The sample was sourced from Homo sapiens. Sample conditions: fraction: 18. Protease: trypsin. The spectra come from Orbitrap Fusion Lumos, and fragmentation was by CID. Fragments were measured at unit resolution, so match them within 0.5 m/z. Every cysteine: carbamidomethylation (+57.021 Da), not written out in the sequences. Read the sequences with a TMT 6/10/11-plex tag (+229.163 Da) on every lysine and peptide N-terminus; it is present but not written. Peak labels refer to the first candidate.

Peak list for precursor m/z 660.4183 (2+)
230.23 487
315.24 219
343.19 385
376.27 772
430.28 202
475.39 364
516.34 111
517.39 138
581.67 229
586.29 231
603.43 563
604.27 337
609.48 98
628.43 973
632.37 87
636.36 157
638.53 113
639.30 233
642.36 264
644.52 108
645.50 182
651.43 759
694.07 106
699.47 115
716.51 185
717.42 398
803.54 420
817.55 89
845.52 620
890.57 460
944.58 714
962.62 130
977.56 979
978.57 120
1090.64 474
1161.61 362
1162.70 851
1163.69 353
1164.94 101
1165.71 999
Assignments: 376.27 (y1), 475.39 (y2), 603.43 (y3), 716.51 (y4), 803.54 (y5), 890.57 (y6), 977.56 (y7), 343.19 (b1), 430.28 (b2), 517.39 (b3), 717.42 (b5), 845.52 (b6), 944.58 (b7), 315.24 (a1), 817.55 (a6), 586.29 (b4-H2O or y3-NH3), 699.47 (b5-H2O or y4-NH3), 651.43 (p-H2O^2+), 978.57 (y7 isotope)
Best candidate: LSSSIQVK, probability 0.99
Modified residues: only the fixed ones
Molecular formula: C53[13C]8H108N12[15N]2O17
Monoisotopic mass: 1318.8226 Da
Error: -0.4 ppm
Matched intensity: 53%
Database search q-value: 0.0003
Taxon: Homo sapiens
Measured neutral mass: 1318.822 Da